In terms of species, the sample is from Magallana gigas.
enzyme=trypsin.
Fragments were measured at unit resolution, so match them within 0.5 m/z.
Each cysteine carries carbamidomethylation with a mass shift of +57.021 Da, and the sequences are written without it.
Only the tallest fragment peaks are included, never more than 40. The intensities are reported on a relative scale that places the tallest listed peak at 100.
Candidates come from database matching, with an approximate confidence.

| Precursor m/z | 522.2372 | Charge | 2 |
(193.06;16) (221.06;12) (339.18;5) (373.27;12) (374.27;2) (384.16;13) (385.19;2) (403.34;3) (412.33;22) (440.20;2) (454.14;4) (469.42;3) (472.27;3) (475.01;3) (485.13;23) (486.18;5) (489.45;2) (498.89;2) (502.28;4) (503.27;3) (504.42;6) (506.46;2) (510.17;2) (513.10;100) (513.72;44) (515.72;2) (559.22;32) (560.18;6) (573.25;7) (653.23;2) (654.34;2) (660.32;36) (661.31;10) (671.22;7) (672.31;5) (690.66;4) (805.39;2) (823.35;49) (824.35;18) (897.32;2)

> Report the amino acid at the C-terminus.
Lysine (K)

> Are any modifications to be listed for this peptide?
No.

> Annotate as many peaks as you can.
373.27: y3 +PEK | 502.28: y4 +E | 559.22: y5 +G | 660.32: y6 +T | 823.35: y7 +Y | 412.33: y7^2 | 221.06: b2 +GY | 384.16: b3 +Y | 485.13: b4 +T | 671.22: b6 +GE | 897.32: b8 +PE | 805.39: y7-H2O | 653.23: b6-H2O | 193.06: a2 | 513.10: parent-H2O^2 | 374.27: y3 M+1 | 385.19: b3 M+1 | 486.18: b4 M+1 | 560.18: y5 M+1 | 661.31: y6 M+1 | 824.35: y7 M+1

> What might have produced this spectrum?
1. GYYTGEPEK (confidence 99%)

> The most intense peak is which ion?
At m/z 513.10 the ion is parent-H2O^2, which denotes the whole peptide after loss of water.

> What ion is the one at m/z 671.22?
It is b6 at m/z 671.22: the first 6 residues (GYYTGE), charge 1+.